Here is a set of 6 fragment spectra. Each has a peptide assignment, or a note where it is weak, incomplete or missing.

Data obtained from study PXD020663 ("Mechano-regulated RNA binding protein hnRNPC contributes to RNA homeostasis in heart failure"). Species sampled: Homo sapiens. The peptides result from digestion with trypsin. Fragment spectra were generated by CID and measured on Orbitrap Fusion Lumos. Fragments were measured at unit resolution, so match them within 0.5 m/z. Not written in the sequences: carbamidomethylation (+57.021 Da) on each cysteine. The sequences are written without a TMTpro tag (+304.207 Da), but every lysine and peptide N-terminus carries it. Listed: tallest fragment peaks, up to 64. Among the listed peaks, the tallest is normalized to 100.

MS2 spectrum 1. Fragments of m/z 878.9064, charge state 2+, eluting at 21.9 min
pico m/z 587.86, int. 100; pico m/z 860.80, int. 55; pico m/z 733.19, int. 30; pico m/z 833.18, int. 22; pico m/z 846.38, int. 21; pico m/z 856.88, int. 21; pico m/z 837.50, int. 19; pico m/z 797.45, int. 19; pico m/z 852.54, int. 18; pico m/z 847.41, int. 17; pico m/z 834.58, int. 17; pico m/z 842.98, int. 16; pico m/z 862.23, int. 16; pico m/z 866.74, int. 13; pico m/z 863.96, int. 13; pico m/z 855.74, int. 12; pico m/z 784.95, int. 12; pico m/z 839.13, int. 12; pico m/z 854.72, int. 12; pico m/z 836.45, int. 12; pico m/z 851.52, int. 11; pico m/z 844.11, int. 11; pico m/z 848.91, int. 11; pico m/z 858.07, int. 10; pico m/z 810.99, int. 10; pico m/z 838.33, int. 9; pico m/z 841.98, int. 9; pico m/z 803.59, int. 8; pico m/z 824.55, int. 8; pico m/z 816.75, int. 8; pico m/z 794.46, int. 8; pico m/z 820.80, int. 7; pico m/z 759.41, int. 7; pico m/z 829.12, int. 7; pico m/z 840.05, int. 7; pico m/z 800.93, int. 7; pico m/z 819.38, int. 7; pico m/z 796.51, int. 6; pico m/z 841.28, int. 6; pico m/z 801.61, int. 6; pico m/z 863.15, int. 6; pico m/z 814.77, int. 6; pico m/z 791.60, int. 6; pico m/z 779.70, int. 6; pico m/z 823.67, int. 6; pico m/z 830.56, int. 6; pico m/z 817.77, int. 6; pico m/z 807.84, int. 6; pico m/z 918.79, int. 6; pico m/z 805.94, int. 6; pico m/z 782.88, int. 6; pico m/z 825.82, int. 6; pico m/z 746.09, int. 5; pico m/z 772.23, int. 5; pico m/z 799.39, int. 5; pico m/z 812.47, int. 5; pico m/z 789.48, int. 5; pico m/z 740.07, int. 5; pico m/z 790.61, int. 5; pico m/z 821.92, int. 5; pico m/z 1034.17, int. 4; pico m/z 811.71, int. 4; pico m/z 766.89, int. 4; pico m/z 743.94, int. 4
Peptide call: not identified
Measured neutral mass: 1755.798 Da

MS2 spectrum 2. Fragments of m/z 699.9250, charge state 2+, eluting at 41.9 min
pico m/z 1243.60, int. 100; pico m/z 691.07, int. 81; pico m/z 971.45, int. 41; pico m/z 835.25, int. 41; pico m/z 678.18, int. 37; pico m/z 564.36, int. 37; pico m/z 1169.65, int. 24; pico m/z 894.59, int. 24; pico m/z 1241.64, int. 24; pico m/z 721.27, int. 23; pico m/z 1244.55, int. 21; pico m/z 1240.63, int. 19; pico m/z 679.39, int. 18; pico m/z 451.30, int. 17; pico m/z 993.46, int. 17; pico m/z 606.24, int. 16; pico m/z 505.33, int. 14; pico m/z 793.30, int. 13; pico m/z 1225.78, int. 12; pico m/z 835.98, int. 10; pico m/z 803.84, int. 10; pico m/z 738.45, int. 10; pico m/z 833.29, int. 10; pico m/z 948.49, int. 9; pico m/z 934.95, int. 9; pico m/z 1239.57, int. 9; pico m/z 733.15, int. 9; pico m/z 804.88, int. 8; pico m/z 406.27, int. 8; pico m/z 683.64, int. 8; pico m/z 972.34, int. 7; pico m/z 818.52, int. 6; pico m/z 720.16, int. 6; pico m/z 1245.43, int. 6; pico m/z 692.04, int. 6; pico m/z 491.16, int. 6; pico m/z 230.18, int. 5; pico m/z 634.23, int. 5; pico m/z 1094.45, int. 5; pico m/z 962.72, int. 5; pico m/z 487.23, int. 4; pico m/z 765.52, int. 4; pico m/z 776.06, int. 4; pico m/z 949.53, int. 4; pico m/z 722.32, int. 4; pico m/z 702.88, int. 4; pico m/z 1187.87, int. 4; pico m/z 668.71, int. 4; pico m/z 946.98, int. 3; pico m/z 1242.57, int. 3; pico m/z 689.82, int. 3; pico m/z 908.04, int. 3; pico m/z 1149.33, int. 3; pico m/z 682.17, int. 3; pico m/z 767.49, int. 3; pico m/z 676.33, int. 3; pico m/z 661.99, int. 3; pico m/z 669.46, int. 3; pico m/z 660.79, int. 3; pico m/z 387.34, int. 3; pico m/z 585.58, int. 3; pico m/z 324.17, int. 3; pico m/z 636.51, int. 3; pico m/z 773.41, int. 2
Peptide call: TVSENLK
Estimated confidence: 60%
Measured neutral mass: 1397.835 Da
Interpreted peaks:
ion	m/z
b1	406.27
y1	451.30
b2-H2O	487.23
b2	505.33
y2 or a3	564.36
y3	678.18
p-H2O^2	691.07
b4	721.27
b4 iso1	722.32
b5-NH3	818.52
b5	835.25
y5	894.59
b6	948.49
b6 iso1	949.53
y6	993.46

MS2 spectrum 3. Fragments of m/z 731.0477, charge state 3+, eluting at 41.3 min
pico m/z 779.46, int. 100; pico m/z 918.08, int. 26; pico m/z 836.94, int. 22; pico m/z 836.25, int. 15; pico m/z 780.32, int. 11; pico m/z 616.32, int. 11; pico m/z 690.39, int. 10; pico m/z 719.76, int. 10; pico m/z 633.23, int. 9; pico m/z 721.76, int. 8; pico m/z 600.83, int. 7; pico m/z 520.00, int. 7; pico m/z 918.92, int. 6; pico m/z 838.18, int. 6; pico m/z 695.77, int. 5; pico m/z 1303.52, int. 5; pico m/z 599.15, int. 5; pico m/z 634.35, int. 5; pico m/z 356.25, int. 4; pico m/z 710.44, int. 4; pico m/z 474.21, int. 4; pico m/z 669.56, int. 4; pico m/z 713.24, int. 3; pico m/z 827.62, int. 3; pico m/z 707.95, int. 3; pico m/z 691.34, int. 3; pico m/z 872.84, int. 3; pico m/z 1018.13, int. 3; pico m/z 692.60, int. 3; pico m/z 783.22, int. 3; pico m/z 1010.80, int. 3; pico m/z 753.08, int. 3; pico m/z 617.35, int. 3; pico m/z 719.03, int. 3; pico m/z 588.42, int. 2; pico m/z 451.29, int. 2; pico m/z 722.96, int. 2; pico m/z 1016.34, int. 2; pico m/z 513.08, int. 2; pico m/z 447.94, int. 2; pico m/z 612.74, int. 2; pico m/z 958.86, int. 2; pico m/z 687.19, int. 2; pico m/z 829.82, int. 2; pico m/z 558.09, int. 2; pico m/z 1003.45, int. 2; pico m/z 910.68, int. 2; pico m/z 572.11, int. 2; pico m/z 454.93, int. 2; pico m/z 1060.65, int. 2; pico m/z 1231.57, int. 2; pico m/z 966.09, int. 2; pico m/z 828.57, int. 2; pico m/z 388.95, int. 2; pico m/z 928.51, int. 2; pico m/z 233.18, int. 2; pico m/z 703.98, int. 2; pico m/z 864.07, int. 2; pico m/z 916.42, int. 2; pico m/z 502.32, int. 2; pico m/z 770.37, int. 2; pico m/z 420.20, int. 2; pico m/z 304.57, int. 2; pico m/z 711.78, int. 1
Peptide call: no confident match
Measured neutral mass: 2190.121 Da

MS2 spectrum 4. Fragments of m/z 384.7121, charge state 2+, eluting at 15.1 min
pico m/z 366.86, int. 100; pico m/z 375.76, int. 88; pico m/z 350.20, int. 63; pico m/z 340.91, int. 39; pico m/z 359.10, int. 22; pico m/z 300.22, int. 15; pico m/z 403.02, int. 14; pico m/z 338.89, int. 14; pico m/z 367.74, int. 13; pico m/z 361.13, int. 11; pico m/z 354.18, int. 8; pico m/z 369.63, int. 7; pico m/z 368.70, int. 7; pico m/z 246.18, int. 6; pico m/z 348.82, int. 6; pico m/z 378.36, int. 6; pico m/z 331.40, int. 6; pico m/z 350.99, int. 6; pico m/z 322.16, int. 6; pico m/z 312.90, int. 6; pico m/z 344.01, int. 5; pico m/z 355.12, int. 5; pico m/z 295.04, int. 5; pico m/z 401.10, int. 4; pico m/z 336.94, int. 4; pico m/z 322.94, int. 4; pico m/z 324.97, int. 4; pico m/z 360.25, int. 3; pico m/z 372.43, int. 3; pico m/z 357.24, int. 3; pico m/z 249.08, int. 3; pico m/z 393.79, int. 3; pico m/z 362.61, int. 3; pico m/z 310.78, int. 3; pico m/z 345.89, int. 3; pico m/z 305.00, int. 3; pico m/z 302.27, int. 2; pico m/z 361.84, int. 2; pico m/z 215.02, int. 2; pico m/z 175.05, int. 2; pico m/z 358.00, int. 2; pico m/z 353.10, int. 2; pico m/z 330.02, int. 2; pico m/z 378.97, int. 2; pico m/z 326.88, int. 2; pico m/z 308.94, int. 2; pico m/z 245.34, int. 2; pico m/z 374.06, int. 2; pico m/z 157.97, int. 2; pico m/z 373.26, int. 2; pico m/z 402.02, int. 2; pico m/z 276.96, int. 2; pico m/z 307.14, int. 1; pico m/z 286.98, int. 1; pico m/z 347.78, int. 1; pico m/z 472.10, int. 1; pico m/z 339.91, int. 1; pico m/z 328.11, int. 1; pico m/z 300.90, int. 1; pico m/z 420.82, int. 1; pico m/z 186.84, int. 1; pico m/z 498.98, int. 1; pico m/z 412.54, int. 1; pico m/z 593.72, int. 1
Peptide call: no peptide assigned
Measured neutral mass: 767.410 Da

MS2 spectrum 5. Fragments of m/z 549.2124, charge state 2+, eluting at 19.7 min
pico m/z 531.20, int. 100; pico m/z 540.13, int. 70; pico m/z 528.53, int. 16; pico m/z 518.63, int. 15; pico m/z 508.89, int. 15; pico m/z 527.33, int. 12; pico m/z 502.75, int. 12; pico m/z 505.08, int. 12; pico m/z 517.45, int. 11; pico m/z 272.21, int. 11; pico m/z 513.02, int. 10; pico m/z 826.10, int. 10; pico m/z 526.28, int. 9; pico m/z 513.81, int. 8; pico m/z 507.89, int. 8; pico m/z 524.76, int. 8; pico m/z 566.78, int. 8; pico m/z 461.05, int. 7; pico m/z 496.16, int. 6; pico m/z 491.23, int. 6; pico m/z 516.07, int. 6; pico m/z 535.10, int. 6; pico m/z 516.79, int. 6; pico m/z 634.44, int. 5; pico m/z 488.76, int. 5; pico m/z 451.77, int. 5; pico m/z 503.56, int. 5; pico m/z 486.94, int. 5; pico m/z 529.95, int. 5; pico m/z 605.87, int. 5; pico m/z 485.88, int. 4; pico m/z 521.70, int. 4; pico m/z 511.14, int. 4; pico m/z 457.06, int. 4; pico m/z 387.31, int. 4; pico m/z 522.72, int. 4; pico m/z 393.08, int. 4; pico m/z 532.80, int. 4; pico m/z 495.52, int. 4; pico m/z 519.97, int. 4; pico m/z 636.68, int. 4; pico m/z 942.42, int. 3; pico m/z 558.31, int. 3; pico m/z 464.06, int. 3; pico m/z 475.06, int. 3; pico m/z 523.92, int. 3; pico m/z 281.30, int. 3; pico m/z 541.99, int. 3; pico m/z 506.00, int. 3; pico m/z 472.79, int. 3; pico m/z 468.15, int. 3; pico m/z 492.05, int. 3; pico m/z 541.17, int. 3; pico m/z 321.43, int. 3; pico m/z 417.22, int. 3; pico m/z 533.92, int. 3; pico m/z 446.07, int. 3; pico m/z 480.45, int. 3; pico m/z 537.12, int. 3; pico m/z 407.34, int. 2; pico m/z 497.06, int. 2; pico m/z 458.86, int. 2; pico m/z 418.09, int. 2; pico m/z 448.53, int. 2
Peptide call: unidentified
Measured neutral mass: 1096.410 Da

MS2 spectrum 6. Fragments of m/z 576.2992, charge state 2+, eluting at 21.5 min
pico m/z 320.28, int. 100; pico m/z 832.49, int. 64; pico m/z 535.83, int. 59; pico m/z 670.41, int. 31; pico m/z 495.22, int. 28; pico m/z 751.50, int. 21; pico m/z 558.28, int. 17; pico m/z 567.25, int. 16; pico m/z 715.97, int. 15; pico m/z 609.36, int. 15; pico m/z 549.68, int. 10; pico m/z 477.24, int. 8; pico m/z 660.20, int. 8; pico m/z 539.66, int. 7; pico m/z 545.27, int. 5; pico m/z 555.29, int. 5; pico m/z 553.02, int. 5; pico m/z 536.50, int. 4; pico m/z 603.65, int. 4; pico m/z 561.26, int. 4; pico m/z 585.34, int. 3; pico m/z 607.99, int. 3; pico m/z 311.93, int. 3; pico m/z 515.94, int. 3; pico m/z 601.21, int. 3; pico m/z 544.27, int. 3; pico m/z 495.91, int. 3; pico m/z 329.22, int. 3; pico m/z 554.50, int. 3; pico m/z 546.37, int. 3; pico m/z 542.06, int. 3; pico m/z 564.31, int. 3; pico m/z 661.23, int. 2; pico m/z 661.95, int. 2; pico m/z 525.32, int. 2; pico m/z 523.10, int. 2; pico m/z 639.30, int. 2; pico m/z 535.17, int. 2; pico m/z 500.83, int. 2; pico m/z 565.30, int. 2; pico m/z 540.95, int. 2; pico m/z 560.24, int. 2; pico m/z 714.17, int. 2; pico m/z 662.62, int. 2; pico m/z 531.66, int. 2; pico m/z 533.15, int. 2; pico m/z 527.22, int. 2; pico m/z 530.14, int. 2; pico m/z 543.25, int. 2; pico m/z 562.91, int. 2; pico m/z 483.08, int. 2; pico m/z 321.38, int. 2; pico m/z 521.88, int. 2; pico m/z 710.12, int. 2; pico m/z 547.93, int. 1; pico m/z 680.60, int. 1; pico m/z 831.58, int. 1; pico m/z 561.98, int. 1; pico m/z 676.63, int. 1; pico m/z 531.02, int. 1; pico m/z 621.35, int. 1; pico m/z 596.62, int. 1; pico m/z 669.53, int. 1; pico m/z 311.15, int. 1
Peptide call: unidentified
Measured neutral mass: 1150.584 Da